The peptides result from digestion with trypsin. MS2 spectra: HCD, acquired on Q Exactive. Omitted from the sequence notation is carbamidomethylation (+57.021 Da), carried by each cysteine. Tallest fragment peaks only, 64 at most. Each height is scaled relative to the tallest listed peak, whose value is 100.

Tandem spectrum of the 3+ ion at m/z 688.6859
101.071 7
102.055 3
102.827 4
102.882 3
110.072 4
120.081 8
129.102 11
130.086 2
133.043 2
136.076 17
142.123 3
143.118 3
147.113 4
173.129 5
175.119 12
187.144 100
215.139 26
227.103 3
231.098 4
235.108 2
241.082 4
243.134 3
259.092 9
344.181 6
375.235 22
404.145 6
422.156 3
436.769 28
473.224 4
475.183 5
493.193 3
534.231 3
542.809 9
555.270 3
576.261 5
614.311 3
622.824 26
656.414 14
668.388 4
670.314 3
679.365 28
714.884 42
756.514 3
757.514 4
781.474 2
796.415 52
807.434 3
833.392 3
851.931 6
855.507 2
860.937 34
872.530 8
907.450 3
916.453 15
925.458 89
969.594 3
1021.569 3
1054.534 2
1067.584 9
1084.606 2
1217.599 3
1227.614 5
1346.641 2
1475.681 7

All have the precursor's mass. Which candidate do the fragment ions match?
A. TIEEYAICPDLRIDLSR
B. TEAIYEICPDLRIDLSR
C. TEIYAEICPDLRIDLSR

The answer is TIEEYAICPDLRIDLSR, option A. Matches among the b and y ions: 15 for A, 9 for B and 11 for C.

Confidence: 0.99
Fragment ions: {"102.055": "immonium E", "133.043": "immonium C(cam)", "136.076": "immonium Y", "175.119": "y1", "187.144": "a2", "215.139": "b2", "231.098": "int. EE-CO", "235.108": "int. YA", "241.082": "int. EE-H2O", "243.134": "int. IE", "259.092": "int. EE", "344.181": "b3", "375.235": "y3", "404.145": "int. EEY-H2O", "422.156": "int. EEY", "436.769": "y7++", "473.224": "b4", "493.193": "int. EEYA", "542.809": "y9++", "614.311": "y10-NH3++", "622.824": "y10++", "679.365": "y11++", "714.884": "y12++", "796.415": "y13++", "851.931": "y14-H2O++", "855.507": "y7-NH3", "860.937": "y14++", "872.530": "y7", "916.453": "y15-H2O++", "925.458": "y15++", "1067.584": "y9-NH3", "1084.606": "y9", "1227.614": "y10-NH3"}